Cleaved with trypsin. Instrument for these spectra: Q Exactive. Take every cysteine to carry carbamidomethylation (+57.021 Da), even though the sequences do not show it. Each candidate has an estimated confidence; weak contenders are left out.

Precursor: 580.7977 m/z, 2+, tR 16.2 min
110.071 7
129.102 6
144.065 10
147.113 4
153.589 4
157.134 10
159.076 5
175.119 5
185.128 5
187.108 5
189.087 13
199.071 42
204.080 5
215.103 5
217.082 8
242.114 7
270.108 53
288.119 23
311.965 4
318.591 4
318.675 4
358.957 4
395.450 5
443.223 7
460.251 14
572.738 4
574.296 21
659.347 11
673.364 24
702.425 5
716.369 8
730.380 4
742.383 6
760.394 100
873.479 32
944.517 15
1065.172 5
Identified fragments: 157.134 is internal-AI-28; 175.119 is y1; 185.128 is internal-AI; 187.108 is internal-SV; 189.087 is a2; 199.071 is b2-18; 217.082 is b2; 270.108 is b3-18; 288.119 is b3; 443.223 is y4-17; 460.251 is y4; 574.296 is y5; 673.364 is y6; 742.383 is y7-18; 760.394 is y7; 873.479 is y8; 944.517 is y9
Potential peptides:
* DTAISVNPSTR - 0.99
Molecular formula: C47H81N15O19 | Calculated mass: 1159.5833 Da | Error: -2.1 ppm | Explained intensity: 77% | Cleavages seen: 7 of 10 | Observed mass: 1159.581 Da | Residues the ladder does not order: D1-T2, P8-T10